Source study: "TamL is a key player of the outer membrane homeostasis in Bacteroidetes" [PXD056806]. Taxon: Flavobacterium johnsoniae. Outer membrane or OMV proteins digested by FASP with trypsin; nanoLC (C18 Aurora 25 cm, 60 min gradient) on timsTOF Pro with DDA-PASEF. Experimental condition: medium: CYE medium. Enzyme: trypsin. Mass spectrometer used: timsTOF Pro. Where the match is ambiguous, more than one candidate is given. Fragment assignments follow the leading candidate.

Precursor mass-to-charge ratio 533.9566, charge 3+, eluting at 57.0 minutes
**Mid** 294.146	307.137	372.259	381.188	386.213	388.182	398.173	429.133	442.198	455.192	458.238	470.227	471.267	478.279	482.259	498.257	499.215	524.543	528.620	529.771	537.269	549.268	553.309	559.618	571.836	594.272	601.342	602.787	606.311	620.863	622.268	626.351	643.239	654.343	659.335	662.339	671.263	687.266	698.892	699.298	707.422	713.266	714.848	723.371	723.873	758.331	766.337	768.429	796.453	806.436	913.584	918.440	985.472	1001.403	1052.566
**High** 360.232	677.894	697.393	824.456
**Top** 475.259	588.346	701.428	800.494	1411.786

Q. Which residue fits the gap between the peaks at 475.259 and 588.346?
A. Between the peaks lies a gap of 113.087, matching leucine or isoleucine (L/I), for which the residue mass is 113.084.

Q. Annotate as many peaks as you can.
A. y5 at 588.346, y6 at 701.428, y4 at 475.259, y7 at 800.494, y13 at 1411.786, y12²⁺ at 677.894, y13-H2O²⁺ at 697.393, y3 at 360.232, y8 at 913.584, y13³⁺ at 471.267, internal PDQTLV at 654.343, y4-NH3 at 458.238, b7 at 687.266

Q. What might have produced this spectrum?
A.
* GMGPDQTLVLIN(deam)GKR, 99%